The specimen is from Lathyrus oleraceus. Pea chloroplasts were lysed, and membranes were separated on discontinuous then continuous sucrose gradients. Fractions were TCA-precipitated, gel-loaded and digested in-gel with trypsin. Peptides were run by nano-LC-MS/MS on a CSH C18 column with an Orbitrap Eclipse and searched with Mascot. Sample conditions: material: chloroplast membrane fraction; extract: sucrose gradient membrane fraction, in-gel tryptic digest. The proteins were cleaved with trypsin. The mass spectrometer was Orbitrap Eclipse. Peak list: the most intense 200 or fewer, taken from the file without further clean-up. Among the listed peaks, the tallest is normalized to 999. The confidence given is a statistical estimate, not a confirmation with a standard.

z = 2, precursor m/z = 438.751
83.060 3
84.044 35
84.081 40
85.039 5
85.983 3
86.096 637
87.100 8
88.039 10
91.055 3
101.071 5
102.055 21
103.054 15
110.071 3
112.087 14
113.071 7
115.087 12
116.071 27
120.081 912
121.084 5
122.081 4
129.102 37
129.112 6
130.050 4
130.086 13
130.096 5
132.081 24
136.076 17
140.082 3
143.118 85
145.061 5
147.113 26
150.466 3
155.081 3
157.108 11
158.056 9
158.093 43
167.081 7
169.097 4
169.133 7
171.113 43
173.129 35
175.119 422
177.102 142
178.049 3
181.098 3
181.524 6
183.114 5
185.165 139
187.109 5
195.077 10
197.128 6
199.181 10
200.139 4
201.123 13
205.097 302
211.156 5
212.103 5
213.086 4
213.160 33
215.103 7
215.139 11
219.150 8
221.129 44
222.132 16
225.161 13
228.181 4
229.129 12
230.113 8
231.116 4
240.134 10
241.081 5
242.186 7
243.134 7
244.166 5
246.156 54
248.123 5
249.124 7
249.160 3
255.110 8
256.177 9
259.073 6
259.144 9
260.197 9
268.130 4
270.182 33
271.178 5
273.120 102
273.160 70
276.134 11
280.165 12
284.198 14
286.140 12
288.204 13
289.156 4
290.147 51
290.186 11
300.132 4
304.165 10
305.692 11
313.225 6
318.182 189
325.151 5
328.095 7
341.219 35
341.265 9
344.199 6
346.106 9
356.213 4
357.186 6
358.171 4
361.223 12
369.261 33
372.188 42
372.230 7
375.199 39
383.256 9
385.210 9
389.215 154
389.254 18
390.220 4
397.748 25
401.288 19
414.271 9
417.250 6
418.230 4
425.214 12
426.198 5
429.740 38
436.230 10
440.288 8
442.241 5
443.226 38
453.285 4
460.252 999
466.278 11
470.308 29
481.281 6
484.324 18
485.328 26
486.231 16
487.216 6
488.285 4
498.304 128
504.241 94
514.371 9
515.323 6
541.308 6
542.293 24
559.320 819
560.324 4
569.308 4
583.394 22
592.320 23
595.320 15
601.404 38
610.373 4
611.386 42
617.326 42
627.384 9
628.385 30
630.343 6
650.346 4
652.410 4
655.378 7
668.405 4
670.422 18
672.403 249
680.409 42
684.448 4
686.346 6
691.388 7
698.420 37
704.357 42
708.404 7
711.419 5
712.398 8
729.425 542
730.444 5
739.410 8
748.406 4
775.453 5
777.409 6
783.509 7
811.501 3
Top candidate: FGLVAVDR
Estimated probability: 0.99
PTMs: none; Elemental formula: C40H65N11O11; Share of listed intensity explained: 76%; Bonds covered: 7 of 7; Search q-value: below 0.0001; Measured neutral mass: 875.487 Da
Fragment matches: 175.119 is y1; 290.147 is y2; 389.215 is y3; 460.252 is y4; 559.320 is y5; 280.165 is y5(2+); 672.403 is y6; 729.425 is y7; 205.097 is b2; 318.182 is b3; 417.250 is b4; 488.285 is b5; 157.108 is y1-H2O; 158.093 is y1-NH3; 273.120 is y2-NH3; 372.188 is y3-NH3; 442.241 is y4-H2O; 443.226 is y4-NH3; 541.308 is y5-H2O; 542.293 is y5-NH3; 655.378 is y6-NH3; 711.419 is y7-H2O; 712.398 is y7-NH3; 356.213 is y7-H2O(2+); 177.102 is a2; 290.186 is a3; 389.254 is a4; 143.118 is internal GL-CO; 171.113 is internal GL; 185.165 is internal LV-CO; 187.109 is internal VD-CO; 213.160 is internal LV; 215.103 is internal VD; 270.182 is internal GLV; 284.198 is internal LVA; 286.140 is internal AVD; 341.219 is internal GLVA; 385.210 is internal VAVD; 86.096 is immonium L/I; 88.039 is immonium D; 112.087 is immonium R-NH3; 120.081 is immonium F; 129.112 is immonium R; 87.100 is immonium L/I iso1; 121.084 is immonium F iso1; 390.220 is y3 iso1; 560.324 is y5 iso1